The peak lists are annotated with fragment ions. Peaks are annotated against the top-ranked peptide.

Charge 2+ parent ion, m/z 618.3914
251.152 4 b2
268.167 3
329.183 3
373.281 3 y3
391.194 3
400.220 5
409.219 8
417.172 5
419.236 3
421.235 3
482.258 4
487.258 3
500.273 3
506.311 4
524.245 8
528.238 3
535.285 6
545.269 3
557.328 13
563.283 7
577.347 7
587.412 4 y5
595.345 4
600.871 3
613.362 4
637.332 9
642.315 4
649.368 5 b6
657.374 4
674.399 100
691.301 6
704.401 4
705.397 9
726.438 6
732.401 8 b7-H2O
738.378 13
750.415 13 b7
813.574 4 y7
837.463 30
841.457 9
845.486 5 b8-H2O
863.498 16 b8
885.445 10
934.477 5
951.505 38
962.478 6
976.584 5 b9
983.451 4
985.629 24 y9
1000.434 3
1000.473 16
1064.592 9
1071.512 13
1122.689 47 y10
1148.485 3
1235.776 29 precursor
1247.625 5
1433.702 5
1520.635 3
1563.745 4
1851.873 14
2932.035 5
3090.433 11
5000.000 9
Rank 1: IHGDIITIIIK (50%); or IHGDIITIILK (50%)
Leucine and isoleucine cannot be told apart here.

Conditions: The sample originates from Adineta vaga. Sample details: material: whole animal soluble protein extract. Digestion enzyme: trypsin. Analysis was carried out on timsTOF Pro.